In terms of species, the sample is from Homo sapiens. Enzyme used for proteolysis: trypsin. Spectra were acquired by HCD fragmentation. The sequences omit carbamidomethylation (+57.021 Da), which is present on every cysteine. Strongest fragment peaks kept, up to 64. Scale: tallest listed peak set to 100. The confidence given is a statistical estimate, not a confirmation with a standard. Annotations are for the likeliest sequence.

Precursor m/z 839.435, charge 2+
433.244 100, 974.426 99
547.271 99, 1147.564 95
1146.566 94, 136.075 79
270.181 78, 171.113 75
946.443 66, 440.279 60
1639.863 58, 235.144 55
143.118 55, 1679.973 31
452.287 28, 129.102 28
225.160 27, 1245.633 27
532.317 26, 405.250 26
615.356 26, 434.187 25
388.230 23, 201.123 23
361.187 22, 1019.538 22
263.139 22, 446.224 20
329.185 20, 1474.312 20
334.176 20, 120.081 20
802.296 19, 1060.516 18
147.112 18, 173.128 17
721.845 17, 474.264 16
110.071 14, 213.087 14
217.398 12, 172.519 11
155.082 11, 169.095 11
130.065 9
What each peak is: y1 = 147.112, y4 = 434.187, y5 = 547.271, y9 = 946.443, y11 = 1146.566, y12 = 1245.633, b2 = 171.113, b3 = 270.181, b4 = 433.244, b5 = 532.317, y1-H2O = 129.102, a2 = 143.118, a4 = 405.250, int SL-CO = 173.128, int SL = 201.123, int VY-CO = 235.144, int VY = 263.139, Y immonium = 136.075, y11 13C = 1147.564
Candidate: AVVYVSLDNAVLGDDK
Certainty: 0.99
Modified residues: none | Formula: C74H120N18O26 | Theoretical neutral mass: 1676.8621 Da | Cleavages seen: 8 of 15 | Species: Homo sapiens | Measured neutral mass: 1676.855 Da | Stretches of unproven order: A1-V2, S6-L7, D8-V11, G13-D15